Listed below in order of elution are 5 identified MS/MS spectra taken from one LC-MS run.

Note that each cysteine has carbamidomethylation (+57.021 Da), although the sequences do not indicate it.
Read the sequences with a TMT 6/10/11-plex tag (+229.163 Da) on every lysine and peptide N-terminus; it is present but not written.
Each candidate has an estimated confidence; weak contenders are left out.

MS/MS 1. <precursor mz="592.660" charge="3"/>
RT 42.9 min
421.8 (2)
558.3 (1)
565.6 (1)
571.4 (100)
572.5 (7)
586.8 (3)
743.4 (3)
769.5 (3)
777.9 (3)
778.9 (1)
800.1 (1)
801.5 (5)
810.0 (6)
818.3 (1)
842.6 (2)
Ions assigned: b6 at 743.4, b13++ at 801.5, precursor-H2O+++ at 586.8
Shortlist:
* AASVANVVEVM[Oxidation]RER	90%
Modified residues: oxidation on M11 | From protein: ATP synthase subunit alpha (atpA, B1X3Y6) | Neutral mass: 1774.958 Da | Order not shown by the fragments: A1-N6, V7-E13

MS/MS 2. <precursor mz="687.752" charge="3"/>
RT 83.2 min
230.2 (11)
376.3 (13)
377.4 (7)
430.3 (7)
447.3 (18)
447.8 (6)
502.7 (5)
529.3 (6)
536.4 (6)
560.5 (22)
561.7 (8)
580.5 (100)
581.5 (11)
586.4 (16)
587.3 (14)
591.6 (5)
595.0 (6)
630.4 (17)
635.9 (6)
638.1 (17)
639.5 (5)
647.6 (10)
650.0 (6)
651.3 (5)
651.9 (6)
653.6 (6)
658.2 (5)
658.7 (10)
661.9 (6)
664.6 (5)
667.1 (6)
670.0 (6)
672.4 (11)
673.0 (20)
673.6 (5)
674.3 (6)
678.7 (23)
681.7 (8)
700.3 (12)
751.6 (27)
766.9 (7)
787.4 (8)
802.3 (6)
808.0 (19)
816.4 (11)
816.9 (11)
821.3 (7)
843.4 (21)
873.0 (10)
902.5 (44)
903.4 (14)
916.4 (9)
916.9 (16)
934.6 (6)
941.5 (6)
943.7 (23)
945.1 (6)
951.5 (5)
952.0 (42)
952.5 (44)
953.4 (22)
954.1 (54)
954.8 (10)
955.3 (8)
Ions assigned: y1 at 376.3, y2 at 447.3, y3 at 560.5, y6++ at 580.5, y7++ at 638.1, y9++ at 766.9, y10++ at 816.9, y11++ at 873.0, b3 at 529.3, b5 at 787.4, b6 at 902.5, b9++ at 751.6, b11++ at 843.4, y4-NH3 at 672.4, b7++ or a4 at 630.4, b6 iso1 at 903.4
Shortlist:
* SLVEEDKLELAK	99%
Modified residues: only the fixed ones | Neutral mass: 2060.234 Da | Order not shown by the fragments: K7-E9

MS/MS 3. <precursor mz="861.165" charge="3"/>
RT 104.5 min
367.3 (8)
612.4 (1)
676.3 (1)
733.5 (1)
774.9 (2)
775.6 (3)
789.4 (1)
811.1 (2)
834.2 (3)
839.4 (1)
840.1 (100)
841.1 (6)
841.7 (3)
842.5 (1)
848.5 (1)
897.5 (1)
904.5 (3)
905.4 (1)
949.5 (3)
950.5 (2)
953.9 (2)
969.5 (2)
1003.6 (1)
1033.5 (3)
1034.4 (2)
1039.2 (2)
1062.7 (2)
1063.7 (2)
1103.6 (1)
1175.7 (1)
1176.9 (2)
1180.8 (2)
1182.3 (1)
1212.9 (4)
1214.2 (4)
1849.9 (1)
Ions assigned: y2 at 733.5, y2++ at 367.3, y3 at 848.5, y4 at 949.5, y5 at 1062.7, y6 at 1175.7, y9++ at 774.9, y12++ at 953.9, b4 at 676.3, b5 at 789.4, b6 at 904.5, b7 at 1033.5, b6 iso1 at 905.4, y4 iso1 at 950.5, b7 iso1 at 1034.4, y5 iso1 at 1063.7
Shortlist:
* M[Oxidation]EAVLDEPYILLTDKK	90%
Modified residues: oxidation on M1 | Neutral mass: 2580.473 Da | Order not shown by the fragments: M1-V4, P8-I10

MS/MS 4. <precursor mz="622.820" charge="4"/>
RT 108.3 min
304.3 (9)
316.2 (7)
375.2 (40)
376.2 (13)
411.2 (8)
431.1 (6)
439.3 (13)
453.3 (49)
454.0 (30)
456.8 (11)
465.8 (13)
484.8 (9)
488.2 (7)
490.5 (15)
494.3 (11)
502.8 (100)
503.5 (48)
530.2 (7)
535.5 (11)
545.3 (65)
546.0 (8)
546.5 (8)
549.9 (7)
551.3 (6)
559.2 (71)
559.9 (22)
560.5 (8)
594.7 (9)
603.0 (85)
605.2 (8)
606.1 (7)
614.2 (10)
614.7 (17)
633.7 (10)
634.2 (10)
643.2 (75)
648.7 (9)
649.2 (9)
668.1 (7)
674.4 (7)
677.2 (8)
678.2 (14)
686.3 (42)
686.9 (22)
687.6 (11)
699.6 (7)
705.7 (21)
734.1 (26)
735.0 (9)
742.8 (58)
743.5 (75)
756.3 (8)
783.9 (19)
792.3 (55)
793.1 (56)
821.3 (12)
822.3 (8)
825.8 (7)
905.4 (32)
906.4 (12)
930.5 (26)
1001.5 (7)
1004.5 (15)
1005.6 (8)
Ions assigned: y3 at 375.2, y4 at 488.2, y5 at 545.3, y6 at 674.4, y7 at 821.3, y7++ at 411.2, y8++ at 484.8, y11++ at 614.7, y12++ at 643.2, y13++ at 686.3, y14++ at 742.8, b6 at 905.4, b7 at 1004.5, y15++ or b5 at 792.3, y3 iso1 at 376.2, y7 iso1 at 822.3, b6 iso1 at 906.4, b7 iso1 at 1005.6
Shortlist:
* DLYGNIVLSGGTTM[Oxidation]FEGIAER	99%
Modified residues: oxidation on M14 | From protein: Actin (C5HIF7) | Neutral mass: 2487.251 Da | Order not shown by the fragments: D1-I6, G11-T13, A19-R21

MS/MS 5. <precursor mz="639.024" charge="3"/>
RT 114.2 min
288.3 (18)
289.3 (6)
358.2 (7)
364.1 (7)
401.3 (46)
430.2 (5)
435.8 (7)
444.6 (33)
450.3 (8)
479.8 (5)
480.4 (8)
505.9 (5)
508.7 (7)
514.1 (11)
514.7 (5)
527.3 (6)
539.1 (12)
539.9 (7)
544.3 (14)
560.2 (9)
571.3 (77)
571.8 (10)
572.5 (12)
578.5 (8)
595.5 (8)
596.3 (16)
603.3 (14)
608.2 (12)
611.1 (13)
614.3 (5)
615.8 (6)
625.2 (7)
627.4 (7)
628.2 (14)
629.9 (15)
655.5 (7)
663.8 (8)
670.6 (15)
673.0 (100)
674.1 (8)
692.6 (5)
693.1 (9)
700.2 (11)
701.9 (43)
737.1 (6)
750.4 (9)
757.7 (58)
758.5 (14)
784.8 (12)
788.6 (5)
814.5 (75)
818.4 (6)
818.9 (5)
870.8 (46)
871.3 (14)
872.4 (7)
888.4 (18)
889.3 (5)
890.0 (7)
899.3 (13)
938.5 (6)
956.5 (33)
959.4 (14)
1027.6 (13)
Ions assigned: y2 at 288.3, y3 at 401.3, y6 at 670.6, y8++ at 450.3, y9 at 956.5, y10 at 1027.6, y12++ at 608.2, b4 at 700.2, b6 at 888.4, b7 at 959.4, b8++ at 508.7, b14++ at 814.5, b15++ at 870.8, y9-H2O at 938.5, b10-H2O++ at 614.3, y4 or y10++ at 514.1, y5 or b3 at 571.3, y13++ or b11++ at 673.0, b13++ or b5 at 757.7, b6 iso1 at 889.3
Shortlist:
* LLDEGMAGDNVGLLLR	99%
Modified residues: only the fixed ones | Neutral mass: 1914.050 Da | Order not shown by the fragments: L1-E4, G5-M6, D9-N10, V11-L13

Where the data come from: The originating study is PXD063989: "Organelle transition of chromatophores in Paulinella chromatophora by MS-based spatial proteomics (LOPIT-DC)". Source species: Paulinella chromatophora. Sample details: material: cells; channels: 10 differential centrifugation fractions plus whole cell lysate. Digest: trypsin. MS2 spectra: CID, acquired on Orbitrap Fusion Lumos. Fragment tolerance: 0.5 m/z.